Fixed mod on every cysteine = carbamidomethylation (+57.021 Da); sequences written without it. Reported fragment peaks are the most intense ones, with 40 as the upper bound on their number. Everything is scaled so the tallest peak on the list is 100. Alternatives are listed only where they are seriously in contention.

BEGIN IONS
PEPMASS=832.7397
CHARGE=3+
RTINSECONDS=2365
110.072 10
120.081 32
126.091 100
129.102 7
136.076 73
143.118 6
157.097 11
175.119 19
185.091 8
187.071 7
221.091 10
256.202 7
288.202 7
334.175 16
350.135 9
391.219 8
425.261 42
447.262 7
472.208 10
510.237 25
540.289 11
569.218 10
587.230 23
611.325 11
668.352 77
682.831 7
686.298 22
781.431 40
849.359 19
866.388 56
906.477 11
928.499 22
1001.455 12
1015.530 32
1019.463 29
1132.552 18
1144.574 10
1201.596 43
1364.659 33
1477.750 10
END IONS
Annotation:
175.119  y_1 +R
288.202  y_2 +L
425.261  y_3 +H
540.289  y_4 +D
611.325  y_5 +A
668.352  y_6 +G
781.431  y_7 +L
391.219  y_7²⁺
928.499  y_8 +F
1015.530  y_9 +S
1144.574  y_10 +E
1201.596  y_11 +G
1364.659  y_12 +Y
682.831  y_12²⁺
1477.750  y_13 +I
185.091  b_2 +PS
472.208  b_5 +GTE
587.230  b_6 +D
686.298  b_7 +V
849.359  b_8 +Y
1019.463  b_9 +K[+42.0106]
510.237  b_9²⁺
1132.552  b_10 +I
569.218  b_6-H2O
1001.455  b_9-H2O
157.097  a_2
187.071  internal GE
221.091  internal YG
334.175  internal YK[+42.0106]
350.135  internal YGE
447.262  internal YK[+42.0106]I
110.072  imm H
120.081  imm F
126.091  imm K(ac)-NH3
136.076  imm Y
143.118  imm K(ac)
Top hit: PSGTEDVYK[+42.0106]IYGESFLGADHLR (99%)
Modifications: acetylation on K9 | Theoretical neutral mass: 2495.1969 Da | Mass error: +0.2 ppm | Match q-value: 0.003 | Protein match: Phosphoglucomutase (pgm, Q9L117) | Residues: 509-530 | Organism: Streptomyces coelicolor | Neutral mass: 2495.197 Da

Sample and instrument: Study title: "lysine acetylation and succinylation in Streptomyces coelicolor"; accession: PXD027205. The sample was prepared from Streptomyces coelicolor. The enzyme used for digestion was trypsin. Spectra from Q Exactive HF-X, fragmentation method HCD.